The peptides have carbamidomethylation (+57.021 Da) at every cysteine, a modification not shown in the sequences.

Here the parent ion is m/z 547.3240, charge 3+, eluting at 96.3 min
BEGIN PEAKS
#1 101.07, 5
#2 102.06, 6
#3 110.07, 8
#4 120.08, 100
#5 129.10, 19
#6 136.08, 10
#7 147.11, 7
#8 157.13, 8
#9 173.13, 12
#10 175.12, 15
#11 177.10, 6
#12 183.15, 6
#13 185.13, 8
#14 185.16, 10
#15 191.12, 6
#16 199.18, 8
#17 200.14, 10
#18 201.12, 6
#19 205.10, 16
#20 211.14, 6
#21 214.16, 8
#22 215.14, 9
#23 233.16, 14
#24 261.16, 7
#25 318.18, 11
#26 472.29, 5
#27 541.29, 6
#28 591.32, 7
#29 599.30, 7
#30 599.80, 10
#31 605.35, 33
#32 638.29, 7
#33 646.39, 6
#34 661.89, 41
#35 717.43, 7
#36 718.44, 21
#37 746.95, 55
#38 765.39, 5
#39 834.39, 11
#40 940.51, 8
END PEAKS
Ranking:
1. FGLILRPLEESPLR - very strong, 99%
Modifications: none
Cleavages seen: 7 of 13
Precursor neutral mass: 1638.950 Da
Stretches of unproven order: L5-R6, P7-E10, S11-L13
Matched peaks: 102.06 = imm. E, 120.08 = imm. F, 175.12 = y1, 177.10 = a2, 183.15 = internal PL-CO, 205.10 = b2, 211.14 = internal PL, 318.18 = b3, 472.29 = y4, 605.35 = y10^2, 661.89 = y11^2, 718.44 = y12^2, 746.95 = y13^2, 940.51 = y8

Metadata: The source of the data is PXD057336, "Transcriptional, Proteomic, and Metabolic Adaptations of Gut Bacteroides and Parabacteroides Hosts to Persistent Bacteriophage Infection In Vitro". The protease here was trypsin. The instrument in this experiment was Orbitrap Exploris 480; ions were fragmented by HCD.